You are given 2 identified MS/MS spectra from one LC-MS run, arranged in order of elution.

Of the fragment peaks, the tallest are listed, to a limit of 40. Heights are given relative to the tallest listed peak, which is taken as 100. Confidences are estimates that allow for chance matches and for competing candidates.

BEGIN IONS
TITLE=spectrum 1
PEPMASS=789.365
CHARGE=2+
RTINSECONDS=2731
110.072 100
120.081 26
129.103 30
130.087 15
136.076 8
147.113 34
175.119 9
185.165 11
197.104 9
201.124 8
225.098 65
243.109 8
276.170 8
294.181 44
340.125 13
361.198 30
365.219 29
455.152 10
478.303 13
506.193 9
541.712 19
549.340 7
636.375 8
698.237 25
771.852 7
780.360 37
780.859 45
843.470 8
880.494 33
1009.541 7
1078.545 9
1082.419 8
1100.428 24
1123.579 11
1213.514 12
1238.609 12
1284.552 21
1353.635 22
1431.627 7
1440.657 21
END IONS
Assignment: HSDDNEPFSALAFK, confident
Elemental formula: C70H100N18O24
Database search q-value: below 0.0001
Protein match: Elongation factor G (fusA, Q7N9B2)
Species: Photorhabdus laumondii
Precursor neutral mass: 1576.715 Da
Order not fixed by the main ion series: P7-F8
Annotated peaks: {"110.07": "imm H", "120.08": "imm F", "129.10": "y1-H2O", "130.09": "y1-NH3", "147.11": "y1", "197.10": "a2", "225.10": "b2", "276.17": "y2-H2O", "294.18": "y2", "340.13": "b3", "365.22": "y3", "455.15": "b4", "478.30": "y4", "506.19": "b9-H2O++", "541.71": "b10-H2O++", "549.34": "y5", "636.38": "y6", "698.24": "b6", "780.36": "p-H2O++", "780.86": "p-NH3++", "880.49": "y8", "1009.54": "y9", "1082.42": "b10-H2O", "1100.43": "b10", "1123.58": "y10", "1213.51": "b11", "1238.61": "y11", "1284.55": "b12", "1353.64": "y12", "1431.63": "b13", "1440.66": "y13"}

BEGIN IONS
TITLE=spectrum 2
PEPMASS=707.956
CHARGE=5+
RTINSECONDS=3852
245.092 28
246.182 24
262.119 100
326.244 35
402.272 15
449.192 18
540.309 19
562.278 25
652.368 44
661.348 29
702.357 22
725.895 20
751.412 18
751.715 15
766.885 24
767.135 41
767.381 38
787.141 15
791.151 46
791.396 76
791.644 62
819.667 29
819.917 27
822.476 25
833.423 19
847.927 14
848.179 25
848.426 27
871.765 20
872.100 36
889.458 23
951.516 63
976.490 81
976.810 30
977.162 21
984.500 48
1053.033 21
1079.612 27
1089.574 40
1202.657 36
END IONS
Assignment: FNLPHNSLDFVFHGGSGSTAEEIKEAVSYGVVK, probable
Elemental formula: C160H239N41O50
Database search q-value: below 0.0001
Protein match: Fructose-bisphosphate aldolase (fbaA, A0A6L9JJG4)
Species: Photorhabdus laumondii
Precursor neutral mass: 3534.744 Da
Order not fixed by the main ion series: F1-N2, L3-H5, N6-L8, F10-F12, G14-A20, E21-I23, A26-V27, S28-Y29, G30-V31, V32-K33
Annotated peaks: {"245.09": "b2-NH3", "246.18": "y2", "262.12": "b2", "402.27": "y4", "540.31": "y10++", "652.37": "y6", "702.36": "y21+++", "725.90": "y13++", "822.48": "y8", "833.42": "y24+++", "871.77": "y25+++", "872.10": "y25+++ iso1", "951.52": "y9", "976.49": "y28+++", "976.81": "y28+++ iso1", "984.50": "y20++", "1053.03": "y21++", "1079.61": "y10"}

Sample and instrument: organism=Photorhabdus laumondii. Proteolytic enzyme: trypsin. Instrument: Q Exactive.